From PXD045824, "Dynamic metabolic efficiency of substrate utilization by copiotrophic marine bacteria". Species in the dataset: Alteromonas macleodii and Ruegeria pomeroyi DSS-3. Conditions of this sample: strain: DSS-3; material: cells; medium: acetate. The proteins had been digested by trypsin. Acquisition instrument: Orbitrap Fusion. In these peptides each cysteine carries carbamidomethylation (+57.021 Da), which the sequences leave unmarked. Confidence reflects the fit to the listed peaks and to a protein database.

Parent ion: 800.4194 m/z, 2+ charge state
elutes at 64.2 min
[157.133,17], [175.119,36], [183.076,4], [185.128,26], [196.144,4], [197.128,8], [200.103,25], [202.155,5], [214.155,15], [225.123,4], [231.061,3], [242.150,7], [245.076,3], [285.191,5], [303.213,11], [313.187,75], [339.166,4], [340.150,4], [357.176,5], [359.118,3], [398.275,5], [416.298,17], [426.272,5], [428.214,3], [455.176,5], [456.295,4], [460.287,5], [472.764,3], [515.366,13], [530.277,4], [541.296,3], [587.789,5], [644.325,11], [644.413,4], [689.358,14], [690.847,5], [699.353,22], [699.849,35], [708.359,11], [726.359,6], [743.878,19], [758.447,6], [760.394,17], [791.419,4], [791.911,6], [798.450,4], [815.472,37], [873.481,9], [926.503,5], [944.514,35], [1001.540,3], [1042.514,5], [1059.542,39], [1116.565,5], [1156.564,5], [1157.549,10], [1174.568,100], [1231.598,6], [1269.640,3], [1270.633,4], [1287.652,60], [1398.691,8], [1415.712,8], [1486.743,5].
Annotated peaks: 175.119 (y1); 303.213 (y2); 416.298 (y3); 515.366 (y4); 644.413 (y5); 758.447 (y6); 815.472 (y7); 944.514 (y8); 472.764 (y8 2+); 1059.542 (y9); 530.277 (y9 2+); 1174.568 (y10); 587.789 (y10 2+); 1287.652 (y11); 644.325 (y11 2+); 1415.712 (y12); 708.359 (y12 2+); 1486.743 (y13); 743.878 (y13 2+); 185.128 (b2); 313.187 (b3); 426.272 (b4); 541.296 (b5); 798.450 (y7-NH3); 926.503 (y8-H2O); 1042.514 (y9-NH3); 1156.564 (y10-H2O); 1157.549 (y10-NH3); 1269.640 (y11-H2O); 1270.633 (y11-NH3); 1398.691 (y12-NH3); 699.353 (y12-H2O 2+); 699.849 (y12-NH3 2+); 157.133 (a2); 285.191 (a3); 398.275 (a4); 791.419 (precursor-H2O 2+); 791.911 (precursor-NH3 2+); 200.103 (int AQ); 214.155 (int QI-CO); 231.061 (int DD); 242.150 (int QI); 245.076 (int DE); 357.176 (int QID); 428.214 (int AQID)
Ranked matches: {"IAQIDDEGNEVLKR": 0.99}
PTMs: none
Calculated monoisotopic mass: 1598.8264 Da
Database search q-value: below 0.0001
Protein match: DNA-directed RNA polymerase subunit beta' (rpoC, Q5LMQ6)
Location: 555-568
Species: Ruegeria pomeroyi
Measured neutral mass: 1598.824 Da
Probably mixed in: IEQDDQLAGGDTALR [z=2] - 460.287 (y4); 689.358 (y7); 760.394 (y8); 873.481 (y9); 1001.540 (y10); 1116.565 (y11); 1231.598 (y12)